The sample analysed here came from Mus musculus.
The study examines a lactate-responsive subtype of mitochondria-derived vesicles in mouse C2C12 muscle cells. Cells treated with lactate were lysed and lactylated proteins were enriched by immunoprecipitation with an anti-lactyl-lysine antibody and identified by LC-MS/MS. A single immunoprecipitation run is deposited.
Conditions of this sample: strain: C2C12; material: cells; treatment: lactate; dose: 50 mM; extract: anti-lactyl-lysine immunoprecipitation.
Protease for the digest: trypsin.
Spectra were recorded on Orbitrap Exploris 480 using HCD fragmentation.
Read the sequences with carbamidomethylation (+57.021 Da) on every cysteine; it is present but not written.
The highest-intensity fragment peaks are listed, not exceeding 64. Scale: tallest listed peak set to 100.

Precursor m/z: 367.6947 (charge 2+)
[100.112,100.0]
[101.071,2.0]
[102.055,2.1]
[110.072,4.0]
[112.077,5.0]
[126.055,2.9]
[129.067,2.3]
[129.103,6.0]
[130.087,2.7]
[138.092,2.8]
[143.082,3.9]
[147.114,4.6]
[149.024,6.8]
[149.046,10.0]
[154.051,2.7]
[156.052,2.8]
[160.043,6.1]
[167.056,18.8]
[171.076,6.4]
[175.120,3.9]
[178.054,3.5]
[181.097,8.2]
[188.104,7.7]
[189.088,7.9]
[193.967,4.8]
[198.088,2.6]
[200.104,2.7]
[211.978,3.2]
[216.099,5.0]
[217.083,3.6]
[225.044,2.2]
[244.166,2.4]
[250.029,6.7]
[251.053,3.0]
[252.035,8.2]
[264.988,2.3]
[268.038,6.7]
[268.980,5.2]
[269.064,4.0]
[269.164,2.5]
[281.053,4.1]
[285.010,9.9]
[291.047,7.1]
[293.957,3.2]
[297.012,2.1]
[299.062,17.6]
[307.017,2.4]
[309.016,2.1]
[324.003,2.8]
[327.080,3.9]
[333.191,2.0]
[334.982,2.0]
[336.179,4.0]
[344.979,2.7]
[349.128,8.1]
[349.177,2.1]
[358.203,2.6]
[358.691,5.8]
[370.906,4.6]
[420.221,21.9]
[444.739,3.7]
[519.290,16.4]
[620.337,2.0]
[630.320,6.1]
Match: NTVSSAR
Confidence: 98%
Modifications: none
Elemental formula: C28H51N11O12
Theoretical neutral mass: 733.3719 Da
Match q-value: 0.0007
Source protein: Actin-related protein 2/3 complex subunit 5 (Arpc5, Q9CPW4)
Position in protein: 4-10
Taxon: Mus musculus
Order not shown by the fragments: S5-A6
Annotation:
175.120 y1
188.104 a2
198.088 b2-H2O
216.099 b2
333.191 y3
358.691 precursor-H2O^2+
420.221 y4
519.290 y5
620.337 y6